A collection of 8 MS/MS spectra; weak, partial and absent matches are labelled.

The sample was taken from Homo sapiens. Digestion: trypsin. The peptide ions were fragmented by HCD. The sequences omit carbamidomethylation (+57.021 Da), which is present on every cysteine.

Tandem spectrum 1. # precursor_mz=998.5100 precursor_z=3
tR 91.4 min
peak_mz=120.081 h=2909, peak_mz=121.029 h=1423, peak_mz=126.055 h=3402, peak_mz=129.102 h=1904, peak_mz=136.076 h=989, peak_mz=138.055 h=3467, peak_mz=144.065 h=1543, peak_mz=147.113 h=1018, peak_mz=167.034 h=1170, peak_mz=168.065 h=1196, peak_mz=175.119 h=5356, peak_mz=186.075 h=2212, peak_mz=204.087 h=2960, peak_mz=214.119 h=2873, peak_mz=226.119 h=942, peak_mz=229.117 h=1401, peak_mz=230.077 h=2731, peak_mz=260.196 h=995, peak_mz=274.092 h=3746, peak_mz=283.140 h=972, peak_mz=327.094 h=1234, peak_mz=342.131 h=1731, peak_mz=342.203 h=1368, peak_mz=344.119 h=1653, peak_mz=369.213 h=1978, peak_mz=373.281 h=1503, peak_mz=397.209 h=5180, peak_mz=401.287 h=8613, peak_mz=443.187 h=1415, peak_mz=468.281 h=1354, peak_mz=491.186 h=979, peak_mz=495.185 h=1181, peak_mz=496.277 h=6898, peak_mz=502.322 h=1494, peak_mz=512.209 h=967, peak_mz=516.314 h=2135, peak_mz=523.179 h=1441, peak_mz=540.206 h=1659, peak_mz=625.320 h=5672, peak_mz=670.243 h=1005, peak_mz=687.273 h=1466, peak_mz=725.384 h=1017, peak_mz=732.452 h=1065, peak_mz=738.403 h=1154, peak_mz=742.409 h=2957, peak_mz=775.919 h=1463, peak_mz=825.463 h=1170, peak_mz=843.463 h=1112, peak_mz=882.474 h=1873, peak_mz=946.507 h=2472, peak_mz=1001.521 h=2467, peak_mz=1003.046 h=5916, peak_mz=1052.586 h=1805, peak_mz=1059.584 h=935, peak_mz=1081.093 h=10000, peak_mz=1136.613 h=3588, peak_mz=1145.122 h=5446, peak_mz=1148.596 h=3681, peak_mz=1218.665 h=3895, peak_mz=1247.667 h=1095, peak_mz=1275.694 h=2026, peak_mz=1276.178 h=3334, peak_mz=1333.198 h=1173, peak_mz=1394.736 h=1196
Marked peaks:
* 175.12 = y1 +R
* 401.29 = y3 +IL
* 516.31 = y4 +D
* 742.41 = y6 +PE
* 843.46 = y7 +T
* 1001.52 = y9 +GT
* 1148.60 = y10 +F
* 1247.67 = y11 +V
* 1394.74 = y12 +F
* 775.92 = y13++ +R
* 825.46 = y14++ +V
* 882.47 = y15++ +N
* 946.51 = y16++ +Q
* 1003.05 = y17++ +L
* 1052.59 = y18++ +V
* 1081.09 = y19++ +G
* 1145.12 = y20++ +Q
* 1218.67 = y21++ +F
* 1276.18 = y22++ +N[+0.9840]
* 214.12 = b3 +GGV
* 443.19 = b5 +ND
* 725.38 = y6-NH3
* 1136.61 = y20-NH3++
* 540.21 = b6-H2O
* 687.27 = b7-H2O
* 229.12 = internal-DI
* 230.08 = internal-ND
* 342.13 = internal-PED
* 342.20 = internal-DIL
* 120.08 = imm. F
ID: GGVNDN[+0.9840]FQGVLQNVRFVFGTTPEDILR [toss-up, 55%] / GGVNDNFQGVLQNVRFVFGTTPEDILR at M+1 [long shot, 30%] / GGVN[+0.9840]DNFQGVLQNVRFVFGTTPEDILR [long shot, 10%]
Protein match: Thrombospondin-1 (THBS1, P07996)

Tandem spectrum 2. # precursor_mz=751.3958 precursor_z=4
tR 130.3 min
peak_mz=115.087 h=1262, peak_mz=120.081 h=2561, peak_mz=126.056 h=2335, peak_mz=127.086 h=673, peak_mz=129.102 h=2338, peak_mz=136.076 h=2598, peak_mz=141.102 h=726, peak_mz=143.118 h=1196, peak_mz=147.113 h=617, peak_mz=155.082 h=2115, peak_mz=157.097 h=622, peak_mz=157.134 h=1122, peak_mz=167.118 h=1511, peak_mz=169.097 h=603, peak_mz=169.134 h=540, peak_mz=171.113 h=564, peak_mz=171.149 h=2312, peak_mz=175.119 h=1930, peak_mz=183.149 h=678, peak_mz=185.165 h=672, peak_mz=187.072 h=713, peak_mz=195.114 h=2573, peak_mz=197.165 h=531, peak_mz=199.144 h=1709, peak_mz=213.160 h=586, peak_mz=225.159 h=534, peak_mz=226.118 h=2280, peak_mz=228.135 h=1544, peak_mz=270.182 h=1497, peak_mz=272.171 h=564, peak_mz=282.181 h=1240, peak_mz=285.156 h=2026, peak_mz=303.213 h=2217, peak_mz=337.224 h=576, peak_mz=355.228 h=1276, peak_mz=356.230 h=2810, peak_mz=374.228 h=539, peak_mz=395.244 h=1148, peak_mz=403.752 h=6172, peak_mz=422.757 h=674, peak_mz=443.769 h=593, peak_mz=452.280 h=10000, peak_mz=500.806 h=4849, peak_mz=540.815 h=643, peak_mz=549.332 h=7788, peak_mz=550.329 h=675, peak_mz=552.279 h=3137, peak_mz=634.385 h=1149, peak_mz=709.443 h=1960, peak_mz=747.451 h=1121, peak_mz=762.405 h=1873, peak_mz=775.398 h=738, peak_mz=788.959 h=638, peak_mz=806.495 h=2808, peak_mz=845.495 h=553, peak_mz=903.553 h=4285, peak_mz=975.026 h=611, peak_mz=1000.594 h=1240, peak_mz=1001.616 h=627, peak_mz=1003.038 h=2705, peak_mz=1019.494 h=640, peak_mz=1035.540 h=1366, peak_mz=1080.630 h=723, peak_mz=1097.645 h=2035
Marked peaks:
* 175.12 = y1 +R
* 272.17 = y2 +P
* 709.44 = y6
* 355.23 = y6++
* 806.50 = y7 +P
* 403.75 = y7++
* 903.55 = y8 +P
* 452.28 = y8++
* 1000.59 = y9 +P
* 500.81 = y9++
* 1097.65 = y10 +P
* 549.33 = y10++
* 634.39 = y12++ +GL
* 228.14 = b3 +GGL
* 285.16 = b4 +G
* 395.24 = y7-NH3++
* 443.77 = y8-NH3++
* 1080.63 = y10-NH3
* 540.82 = y10-NH3++
* 552.28 = b7-H2O
* 127.09 = internal-PG-CO
* 129.10 = internal-GV-CO
* 141.10 = internal-PA-CO
* 143.12 = internal-GL-CO
* 155.08 = internal-PG
* 157.10 = internal-GV
* 167.12 = internal-PP-CO
* 169.10 = internal-PA
* 171.11 = internal-GL
* 187.07 = internal-GE
* 195.11 = internal-PP
* 226.12 = internal-PQ
* 270.18 = internal-LGV
* 282.18 = internal-PAL
ID: GGLGVGEPGPLGGGGSGGPQM[+15.9949]GLPPPPPALRPR [very likely, 90%]
Modified residues: oxidation on M21 | Calculated mass: 3001.5556 Da | Protein match: PDZ domain-containing protein GIPC1 (GIPC1, O14908)

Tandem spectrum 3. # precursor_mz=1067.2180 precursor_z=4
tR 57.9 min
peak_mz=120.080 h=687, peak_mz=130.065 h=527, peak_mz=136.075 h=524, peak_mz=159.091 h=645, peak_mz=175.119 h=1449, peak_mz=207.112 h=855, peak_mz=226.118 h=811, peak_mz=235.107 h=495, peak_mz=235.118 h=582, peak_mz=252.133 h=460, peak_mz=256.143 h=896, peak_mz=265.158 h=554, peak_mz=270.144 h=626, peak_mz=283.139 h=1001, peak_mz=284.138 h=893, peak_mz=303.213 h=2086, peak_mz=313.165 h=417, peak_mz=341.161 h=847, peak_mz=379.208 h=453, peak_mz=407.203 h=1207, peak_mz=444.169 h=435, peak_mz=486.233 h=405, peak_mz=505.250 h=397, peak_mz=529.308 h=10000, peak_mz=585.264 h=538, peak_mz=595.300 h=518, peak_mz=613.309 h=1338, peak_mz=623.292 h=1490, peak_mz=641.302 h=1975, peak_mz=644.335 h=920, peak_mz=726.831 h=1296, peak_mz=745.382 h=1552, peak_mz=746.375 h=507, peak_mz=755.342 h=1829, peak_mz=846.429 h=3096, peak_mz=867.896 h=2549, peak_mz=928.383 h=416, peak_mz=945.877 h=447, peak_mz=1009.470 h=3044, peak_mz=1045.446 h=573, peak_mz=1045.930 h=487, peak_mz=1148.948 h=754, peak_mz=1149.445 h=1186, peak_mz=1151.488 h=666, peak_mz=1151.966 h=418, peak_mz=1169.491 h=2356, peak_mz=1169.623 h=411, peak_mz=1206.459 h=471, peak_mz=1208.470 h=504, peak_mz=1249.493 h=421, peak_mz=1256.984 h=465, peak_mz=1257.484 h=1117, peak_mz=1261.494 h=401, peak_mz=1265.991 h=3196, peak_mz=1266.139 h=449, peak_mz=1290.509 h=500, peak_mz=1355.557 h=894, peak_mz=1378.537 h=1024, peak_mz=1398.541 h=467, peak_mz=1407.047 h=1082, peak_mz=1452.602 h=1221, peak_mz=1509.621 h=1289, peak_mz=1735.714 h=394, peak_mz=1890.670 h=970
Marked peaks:
* 175.12 = y1 +R
* 303.21 = y2 +K
* 529.31 = y4 +PE
* 265.16 = y4++
* 644.34 = y5 +D
* 745.38 = y6 +T
* 846.43 = y7 +T
* 505.25 = y8++ +Y
* 585.26 = y9++ +C
* 726.83 = y11++ +PW
* 755.34 = y12++ +G
* 867.90 = y14++ +PQ
* 235.11 = b2 +FS
* 641.30 = b6
* 1045.45 = b18++
* 1151.49 = b20++ +PD
* 486.23 = b5-H2O
* 623.29 = b6-H2O
* 207.11 = a2
* 613.31 = a6
* 226.12 = internal-PQ
* 235.12 = internal-HP
* 252.13 = internal-PAT-H2O
* 256.14 = internal-PW-CO
* 270.14 = internal-PAT
* 283.14 = internal-PQG
* 284.14 = internal-PW
* 341.16 = internal-GPW
* 407.20 = internal-PATH
* 444.17 = internal-PWC
* 120.08 = imm. F
* 136.08 = imm. Y
* 159.09 = imm. W
ID: FSPATHPSEGLEENYCRNPDNDPQGPWCYTTDPEKR at M+1 [very likely, 90%]
Modified residues: only the fixed ones | Calculated mass: 4263.8287 Da | Protein match: Plasminogen (PLG, P00747)

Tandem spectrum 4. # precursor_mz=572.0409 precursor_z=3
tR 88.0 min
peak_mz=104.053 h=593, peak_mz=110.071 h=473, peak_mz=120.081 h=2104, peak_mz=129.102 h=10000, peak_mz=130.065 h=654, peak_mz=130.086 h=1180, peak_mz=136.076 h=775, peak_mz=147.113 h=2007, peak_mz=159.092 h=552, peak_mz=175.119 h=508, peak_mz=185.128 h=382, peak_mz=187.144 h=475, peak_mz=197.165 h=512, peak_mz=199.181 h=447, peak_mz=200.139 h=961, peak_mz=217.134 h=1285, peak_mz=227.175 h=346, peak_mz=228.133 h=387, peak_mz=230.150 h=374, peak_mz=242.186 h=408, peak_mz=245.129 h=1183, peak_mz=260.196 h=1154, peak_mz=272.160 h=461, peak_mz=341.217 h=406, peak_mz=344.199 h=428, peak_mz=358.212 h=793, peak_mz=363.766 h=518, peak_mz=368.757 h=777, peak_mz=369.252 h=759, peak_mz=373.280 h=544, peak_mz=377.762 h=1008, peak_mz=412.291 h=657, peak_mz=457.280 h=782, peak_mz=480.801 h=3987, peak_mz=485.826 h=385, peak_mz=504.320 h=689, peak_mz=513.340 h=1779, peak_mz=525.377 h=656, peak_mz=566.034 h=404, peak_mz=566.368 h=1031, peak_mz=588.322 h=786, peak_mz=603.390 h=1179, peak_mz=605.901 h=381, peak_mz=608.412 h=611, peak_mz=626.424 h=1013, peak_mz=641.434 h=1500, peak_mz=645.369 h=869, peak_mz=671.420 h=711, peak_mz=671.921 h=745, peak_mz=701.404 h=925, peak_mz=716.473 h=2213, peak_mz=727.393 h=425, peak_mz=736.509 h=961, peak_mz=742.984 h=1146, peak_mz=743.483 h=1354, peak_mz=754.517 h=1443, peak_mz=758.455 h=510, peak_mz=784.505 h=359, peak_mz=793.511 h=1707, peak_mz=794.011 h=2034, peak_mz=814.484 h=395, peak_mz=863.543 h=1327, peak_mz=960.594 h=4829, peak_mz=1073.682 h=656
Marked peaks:
* 147.11 = y1 +K
* 260.20 = y2 +I
* 373.28 = y3 +I
* 187.14 = y3++
* 504.32 = y4 +M
* 603.39 = y5 +V
* 716.47 = y6 +L
* 863.54 = y7 +F
* 960.59 = y8 +P
* 480.80 = y8++
* 1073.68 = y9 +L
* 742.98 = y13++
* 793.51 = y14++ +T
* 230.15 = b2 +KT
* 513.34 = b5 +LGI
* 641.43 = b6 +K
* 754.52 = b7 +L
* 377.76 = b7++
* 605.90 = b11++
* 671.42 = b12++ +M
* 784.51 = b14++ +II
* 129.10 = y1-H2O
* 130.09 = y1-NH3
* 242.19 = y2-H2O
* 736.51 = b7-H2O
* 368.76 = b7-H2O++
* 369.25 = b7-NH3++
* 566.03 = precursor-H2O+++
* 566.37 = precursor-NH3+++
* 199.18 = internal-II-CO
* 217.13 = internal-PF-CO
* 227.18 = internal-II
* 245.13 = internal-PF
* 272.16 = internal-TLG
* 344.20 = internal-LVM
* 358.21 = internal-LPF
* 412.29 = internal-LGIK
* 457.28 = internal-PFLV
* 588.32 = internal-PFLVM
* 701.40 = internal-PFLVMI
* 104.05 = imm. M
* 120.08 = imm. F
* 671.92 = b12++ M+1
* 743.48 = y13++ M+1
* 794.01 = y14++ M+1
ID: KTLGIKLPFLVMIIK [near certain, 99%]
Modified residues: none | Calculated mass: 1713.0991 Da | Protein match: Cilia- and flagella-associated protein 20 (CFAP20, Q9Y6A4)

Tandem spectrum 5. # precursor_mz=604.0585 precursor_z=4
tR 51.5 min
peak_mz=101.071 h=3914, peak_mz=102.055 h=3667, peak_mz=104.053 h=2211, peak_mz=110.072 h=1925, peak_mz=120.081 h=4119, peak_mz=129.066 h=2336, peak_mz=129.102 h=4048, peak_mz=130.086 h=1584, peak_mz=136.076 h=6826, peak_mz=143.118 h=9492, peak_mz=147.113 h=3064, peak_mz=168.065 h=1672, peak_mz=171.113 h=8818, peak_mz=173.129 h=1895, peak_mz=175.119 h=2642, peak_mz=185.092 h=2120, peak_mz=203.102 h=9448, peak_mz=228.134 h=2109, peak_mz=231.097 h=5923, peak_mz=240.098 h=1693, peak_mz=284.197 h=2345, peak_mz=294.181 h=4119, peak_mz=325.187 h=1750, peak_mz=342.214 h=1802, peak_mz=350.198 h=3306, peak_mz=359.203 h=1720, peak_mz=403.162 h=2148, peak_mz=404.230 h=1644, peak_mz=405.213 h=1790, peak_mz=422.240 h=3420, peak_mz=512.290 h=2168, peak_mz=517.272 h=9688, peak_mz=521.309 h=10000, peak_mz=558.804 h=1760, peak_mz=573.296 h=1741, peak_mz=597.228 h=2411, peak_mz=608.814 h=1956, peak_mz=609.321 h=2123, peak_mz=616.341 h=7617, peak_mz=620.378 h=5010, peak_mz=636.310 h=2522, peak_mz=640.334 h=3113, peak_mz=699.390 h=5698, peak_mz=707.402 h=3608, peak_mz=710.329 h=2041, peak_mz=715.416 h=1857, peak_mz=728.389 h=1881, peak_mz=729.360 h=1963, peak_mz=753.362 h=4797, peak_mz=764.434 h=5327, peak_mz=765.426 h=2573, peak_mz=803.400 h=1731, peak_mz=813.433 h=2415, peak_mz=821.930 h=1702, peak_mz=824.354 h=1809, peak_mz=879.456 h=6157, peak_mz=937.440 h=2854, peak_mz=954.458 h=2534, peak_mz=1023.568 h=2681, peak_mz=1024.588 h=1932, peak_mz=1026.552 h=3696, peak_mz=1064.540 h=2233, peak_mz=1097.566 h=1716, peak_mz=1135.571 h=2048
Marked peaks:
* 147.11 = y1 +K
* 294.18 = y2 +F
* 422.24 = y3 +Q
* 521.31 = y4 +V
* 620.38 = y5 +V
* 707.40 = y6 +S
* 764.43 = y7 +G
* 879.46 = y8 +D
* 1064.54 = y10 +GQ
* 1135.57 = y11 +A
* 231.10 = b2 +TE
* 824.35 = b7
* 129.10 = y1-H2O
* 130.09 = y1-NH3
* 404.23 = y3-H2O
* 405.21 = y3-NH3
* 608.81 = y12-H2O++
* 203.10 = a2
* 228.13 = internal-VAG
* 101.07 = imm. Q
* 102.06 = imm. E
* 110.07 = imm. H
* 120.08 = imm. F
* 609.32 = y12-H2O++ M+1
ID: TENNDHINLKVAGQDGSVVQFK [toss-up, 50%] / TENNN[+0.9840]HINLKVAGQDGSVVQFK [long shot, 15%] / TENN[+0.9840]NHINLKVAGQDGSVVQFK [long shot, 15%] / TEN[+0.9840]NNHINLKVAGQDGSVVQFK [long shot, 10%]

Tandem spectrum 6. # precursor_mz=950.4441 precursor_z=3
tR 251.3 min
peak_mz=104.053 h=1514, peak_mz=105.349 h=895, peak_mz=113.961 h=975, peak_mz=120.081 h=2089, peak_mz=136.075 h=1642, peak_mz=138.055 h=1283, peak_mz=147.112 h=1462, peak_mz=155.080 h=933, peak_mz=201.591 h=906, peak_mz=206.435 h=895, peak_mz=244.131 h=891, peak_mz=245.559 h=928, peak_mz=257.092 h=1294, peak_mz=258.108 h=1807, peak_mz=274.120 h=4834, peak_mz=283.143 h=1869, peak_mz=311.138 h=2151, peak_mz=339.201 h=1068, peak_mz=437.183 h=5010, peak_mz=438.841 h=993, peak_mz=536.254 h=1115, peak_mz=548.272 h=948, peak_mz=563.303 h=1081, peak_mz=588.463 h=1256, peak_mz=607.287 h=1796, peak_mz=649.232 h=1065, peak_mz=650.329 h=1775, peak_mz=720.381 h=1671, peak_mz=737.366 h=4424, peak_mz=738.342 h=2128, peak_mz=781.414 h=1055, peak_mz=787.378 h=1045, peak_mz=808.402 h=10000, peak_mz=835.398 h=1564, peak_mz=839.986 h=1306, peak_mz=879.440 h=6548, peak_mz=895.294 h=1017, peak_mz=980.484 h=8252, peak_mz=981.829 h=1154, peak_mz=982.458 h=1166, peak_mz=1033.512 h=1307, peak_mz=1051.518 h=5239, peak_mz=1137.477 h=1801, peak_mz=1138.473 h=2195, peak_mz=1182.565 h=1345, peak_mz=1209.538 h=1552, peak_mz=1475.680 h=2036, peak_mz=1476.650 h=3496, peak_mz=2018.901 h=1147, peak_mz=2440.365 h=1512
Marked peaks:
* 147.11 = y1 +K
* 563.30 = y5
* 650.33 = y6 +S
* 737.37 = y7 +S
* 808.40 = y8 +A
* 879.44 = y9 +A
* 980.48 = y10 +T
* 1051.52 = y11 +A
* 1182.57 = y12 +M
* 835.40 = b6
* 1033.51 = y11-H2O
* 258.11 = internal-EQ
* 274.12 = internal-LC
* 437.18 = internal-LCY
* 536.25 = internal-LCYV
* 104.05 = imm. M
* 120.08 = imm. F
* 136.08 = imm. Y
ID: [+42.0106]-EKLCYVALDFEQEMATAASSSSLEK [very likely, 85%]
Modified residues: acetylation on the N-terminus | Calculated mass: 2848.3147 Da

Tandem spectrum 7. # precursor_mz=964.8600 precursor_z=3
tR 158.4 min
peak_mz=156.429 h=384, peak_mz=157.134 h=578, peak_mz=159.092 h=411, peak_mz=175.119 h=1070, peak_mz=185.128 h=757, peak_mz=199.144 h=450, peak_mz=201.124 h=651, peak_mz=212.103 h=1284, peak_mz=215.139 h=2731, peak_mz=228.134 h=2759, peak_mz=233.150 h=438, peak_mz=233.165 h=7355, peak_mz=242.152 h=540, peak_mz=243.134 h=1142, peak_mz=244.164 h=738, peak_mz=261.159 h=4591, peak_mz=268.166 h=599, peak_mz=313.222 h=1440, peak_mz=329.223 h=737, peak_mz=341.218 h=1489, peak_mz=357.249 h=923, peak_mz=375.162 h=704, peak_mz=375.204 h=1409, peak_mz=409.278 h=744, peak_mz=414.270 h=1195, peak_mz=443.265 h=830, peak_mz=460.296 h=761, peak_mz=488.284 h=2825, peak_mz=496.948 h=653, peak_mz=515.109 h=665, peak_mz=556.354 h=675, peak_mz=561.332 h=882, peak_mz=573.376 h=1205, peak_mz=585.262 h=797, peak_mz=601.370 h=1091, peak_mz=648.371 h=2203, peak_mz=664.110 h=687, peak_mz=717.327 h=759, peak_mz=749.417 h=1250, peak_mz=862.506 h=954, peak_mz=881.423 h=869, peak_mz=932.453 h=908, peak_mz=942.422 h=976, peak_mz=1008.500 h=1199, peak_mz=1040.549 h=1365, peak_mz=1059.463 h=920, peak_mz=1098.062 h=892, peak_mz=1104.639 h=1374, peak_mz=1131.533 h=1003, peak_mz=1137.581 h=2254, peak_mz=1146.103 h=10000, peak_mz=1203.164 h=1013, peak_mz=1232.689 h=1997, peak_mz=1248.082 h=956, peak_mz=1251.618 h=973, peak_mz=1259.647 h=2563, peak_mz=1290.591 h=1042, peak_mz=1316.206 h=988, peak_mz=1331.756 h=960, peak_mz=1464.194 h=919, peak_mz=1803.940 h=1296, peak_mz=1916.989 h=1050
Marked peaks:
* 357.25 = y3 +PLK
* 414.27 = y4 +G
* 561.33 = y5 +F
* 648.37 = y6 +S
* 749.42 = y7 +T
* 862.51 = y8 +L
* 1104.64 = y10 +EL
* 1803.94 = y16
* 1040.55 = y18++ +YL
* 1146.10 = y20++ +PN
* 1259.65 = y23++ +GGL
* 1316.21 = y24++ +I
* 261.16 = b2 +LF
* 488.28 = b5 +IGG
* 601.37 = b6 +L
* 1916.99 = b17
* 1137.58 = y20-NH3++
* 233.17 = a2
* 573.38 = a6
* 212.10 = internal-PN
* 215.14 = internal-LT
* 228.13 = internal-LN
* 243.13 = internal-EL
* 268.17 = internal-GLP
* 341.22 = internal-IGGL
* 375.20 = internal-FIGG
ID: LFIGGLPNYLNDDQVKELLTSFGPLK at M+1 [very likely, 90%]
Modified residues: none | Calculated mass: 2890.5480 Da | Protein match: Splicing factor U2AF 65 kDa subunit (U2AF2, P26368)

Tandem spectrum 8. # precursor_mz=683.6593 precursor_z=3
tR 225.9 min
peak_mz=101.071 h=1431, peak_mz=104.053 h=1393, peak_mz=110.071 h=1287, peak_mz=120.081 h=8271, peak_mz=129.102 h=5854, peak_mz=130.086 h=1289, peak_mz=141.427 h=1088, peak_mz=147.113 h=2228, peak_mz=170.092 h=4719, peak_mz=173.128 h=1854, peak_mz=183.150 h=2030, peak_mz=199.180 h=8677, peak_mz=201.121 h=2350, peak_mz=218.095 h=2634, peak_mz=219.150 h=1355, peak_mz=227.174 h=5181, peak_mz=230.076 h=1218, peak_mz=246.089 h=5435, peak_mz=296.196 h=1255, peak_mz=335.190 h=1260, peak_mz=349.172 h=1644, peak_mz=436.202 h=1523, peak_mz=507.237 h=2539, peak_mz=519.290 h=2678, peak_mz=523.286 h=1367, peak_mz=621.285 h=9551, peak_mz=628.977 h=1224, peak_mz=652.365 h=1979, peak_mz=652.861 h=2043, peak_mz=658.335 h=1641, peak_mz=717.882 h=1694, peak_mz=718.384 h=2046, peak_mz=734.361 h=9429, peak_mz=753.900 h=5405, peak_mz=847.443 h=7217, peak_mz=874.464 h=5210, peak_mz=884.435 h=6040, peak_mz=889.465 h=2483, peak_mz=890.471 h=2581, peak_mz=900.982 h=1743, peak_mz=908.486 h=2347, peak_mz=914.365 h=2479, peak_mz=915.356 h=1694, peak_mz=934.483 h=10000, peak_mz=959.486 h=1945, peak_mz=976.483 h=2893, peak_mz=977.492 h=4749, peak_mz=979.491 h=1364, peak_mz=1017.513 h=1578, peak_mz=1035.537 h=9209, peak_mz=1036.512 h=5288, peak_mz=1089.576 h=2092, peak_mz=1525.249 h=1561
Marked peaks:
* 147.11 = y1 +K
* 349.17 = y3 +SD
* 436.20 = y4 +S
* 507.24 = y5 +A
* 621.29 = y6 +N
* 734.36 = y7 +L
* 847.44 = y8 +L
* 934.48 = y9 +S
* 1035.54 = y10 +T
* 246.09 = b2 +NM
* 914.37 = b8
* 129.10 = y1-H2O
* 130.09 = y1-NH3
* 1017.51 = y10-H2O
* 218.10 = a2
* 104.05 = imm. M
ID: NMDPLNDNVTSLLNASSDK at M+1 [very likely, 90%]
Modified residues: none | Calculated mass: 2046.9528 Da | Protein match: Myosin-11 (MYH11, P35749)